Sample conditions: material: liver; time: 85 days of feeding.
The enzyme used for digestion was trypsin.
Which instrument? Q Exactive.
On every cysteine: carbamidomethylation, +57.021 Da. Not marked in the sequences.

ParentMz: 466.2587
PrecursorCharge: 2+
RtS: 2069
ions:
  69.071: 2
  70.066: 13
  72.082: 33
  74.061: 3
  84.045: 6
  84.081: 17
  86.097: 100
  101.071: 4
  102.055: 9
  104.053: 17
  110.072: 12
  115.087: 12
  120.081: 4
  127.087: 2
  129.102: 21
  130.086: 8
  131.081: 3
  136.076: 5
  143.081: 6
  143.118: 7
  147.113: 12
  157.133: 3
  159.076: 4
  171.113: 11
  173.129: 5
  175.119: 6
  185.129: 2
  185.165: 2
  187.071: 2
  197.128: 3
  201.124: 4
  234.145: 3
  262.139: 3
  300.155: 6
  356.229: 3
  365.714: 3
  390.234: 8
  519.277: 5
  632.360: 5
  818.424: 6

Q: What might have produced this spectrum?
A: LGELEGSVK (very high)

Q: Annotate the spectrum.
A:
| m/z | ion |
|---|---|
| 147.113 | y1 |
| 390.234 | y4 |
| 519.277 | y5 |
| 632.360 | y6 |
| 818.424 | y8 |
| 171.113 | b2 |
| 300.155 | b3 |
| 129.102 | y1-H2O |
| 130.086 | y1-NH3 |
| 143.118 | a2 |
| 159.076 | internal GE-CO |
| 187.071 | internal GE |
| 72.082 | V immonium |
| 84.045 | E-H2O immonium |
| 84.081 | K-NH3 immonium |
| 86.097 | L/I immonium |
| 102.055 | E immonium |

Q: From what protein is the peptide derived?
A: Myosin-10 (LOC127356306, A0A8C4I0B1), residues 1832 to 1840.

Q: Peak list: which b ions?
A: b2 and b3.

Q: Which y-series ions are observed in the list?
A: y1, y4, y5, y6 and y8.